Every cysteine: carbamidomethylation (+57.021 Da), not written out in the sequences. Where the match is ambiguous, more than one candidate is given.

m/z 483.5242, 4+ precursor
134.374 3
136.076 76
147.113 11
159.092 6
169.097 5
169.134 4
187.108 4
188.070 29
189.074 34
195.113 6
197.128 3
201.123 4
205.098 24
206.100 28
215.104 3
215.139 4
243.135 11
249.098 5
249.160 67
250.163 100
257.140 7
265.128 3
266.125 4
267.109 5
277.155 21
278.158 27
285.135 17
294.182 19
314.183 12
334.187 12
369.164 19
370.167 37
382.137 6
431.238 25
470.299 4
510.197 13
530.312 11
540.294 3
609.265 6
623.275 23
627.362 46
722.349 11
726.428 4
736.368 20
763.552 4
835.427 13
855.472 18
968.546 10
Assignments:
y1 +K: 147.113
y2 +F: 294.182
y3 +H: 431.238
y4 +V: 530.312
y5 +P: 627.362
y5 2+: 314.183
y6 +V: 726.428
y7 +E: 855.472
y8 +I: 968.546
b2 +VD: 215.104
b5 +EHQ: 609.265
b6 +L: 722.349
b7 +I: 835.427
y2-NH3: 277.155
y4-NH3 2+: 257.140
a2: 187.108
internal PVH: 334.187
internal DEH: 382.137
internal KIEV: 470.299
internal DEHQ: 510.197
Leading candidate: VDEHQLIKIEVPVHFK (99%)
PTMs: none
Error: +0.0 ppm
Share of listed intensity explained: 31%
Bond coverage: 12 of 15
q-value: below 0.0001
Neutral mass: 1930.068 Da

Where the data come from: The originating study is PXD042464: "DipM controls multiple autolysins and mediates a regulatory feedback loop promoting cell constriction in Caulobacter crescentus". Biological source: Caulobacter vibrioides. Sample details: strain: NA1000 derivative; material: cells; extract: anti-FLAG co-immunoprecipitation after formaldehyde crosslinking. The digest was prepared with trypsin. Measured on Q Exactive Plus (HCD).